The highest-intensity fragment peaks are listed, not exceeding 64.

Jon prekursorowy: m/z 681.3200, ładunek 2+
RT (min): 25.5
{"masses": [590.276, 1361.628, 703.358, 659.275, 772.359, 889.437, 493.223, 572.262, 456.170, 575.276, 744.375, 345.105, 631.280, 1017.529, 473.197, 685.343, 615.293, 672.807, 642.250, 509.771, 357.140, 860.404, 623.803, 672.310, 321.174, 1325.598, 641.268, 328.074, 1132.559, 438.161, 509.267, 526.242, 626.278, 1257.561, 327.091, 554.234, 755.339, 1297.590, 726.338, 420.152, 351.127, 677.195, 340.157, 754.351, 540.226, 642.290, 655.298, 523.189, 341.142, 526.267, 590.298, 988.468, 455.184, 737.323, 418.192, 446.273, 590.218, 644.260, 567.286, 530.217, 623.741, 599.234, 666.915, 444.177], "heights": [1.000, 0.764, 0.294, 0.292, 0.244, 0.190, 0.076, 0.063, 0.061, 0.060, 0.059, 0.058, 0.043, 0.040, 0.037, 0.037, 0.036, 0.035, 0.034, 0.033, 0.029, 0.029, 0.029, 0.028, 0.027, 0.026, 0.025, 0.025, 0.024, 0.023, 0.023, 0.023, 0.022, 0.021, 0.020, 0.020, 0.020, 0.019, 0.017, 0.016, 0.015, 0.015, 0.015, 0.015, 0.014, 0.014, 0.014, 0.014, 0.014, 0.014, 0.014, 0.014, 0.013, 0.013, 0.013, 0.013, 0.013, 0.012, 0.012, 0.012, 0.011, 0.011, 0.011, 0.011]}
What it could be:
  DNDKWIPGDSSK | 99%
Chemical formula: C58H88N16O22
Calculated monoisotopic mass: 1360.6259 Da
Share of listed intensity explained: 85%
Cleavages seen: 8 of 11
Ion assignments: y6 = 590.276, parent = 1361.628, y7 = 703.358, b5 = 659.275, b6 = 772.359, y8 = 889.437, y5 = 493.223, y6-18 = 572.262, b4-17 = 456.170, b3 = 345.105, a5 = 631.280, y9 = 1017.529, b4 = 473.197, y7-18 = 685.343, y11-17(2+) = 615.293, parent-17(2+) = 672.807, b5-17 = 642.250, internal-PGDS = 357.140, y11(2+) = 623.803, parent-18(2+) = 672.310, y3 = 321.174, b5-18 = 641.268, b3-17 = 328.074, y10 = 1132.559, y9(2+) = 509.267, b3-18 = 327.091, b6-17 = 755.339, b6-18 = 754.351, b4-18 = 455.184, y4-18 = 418.192

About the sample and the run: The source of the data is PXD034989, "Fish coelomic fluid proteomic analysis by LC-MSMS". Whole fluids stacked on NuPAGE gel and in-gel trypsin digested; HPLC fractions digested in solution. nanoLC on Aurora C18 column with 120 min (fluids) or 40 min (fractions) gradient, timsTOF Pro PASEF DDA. Proteins were cut into peptides with trypsin. For these measurements the instrument was timsTOF Pro.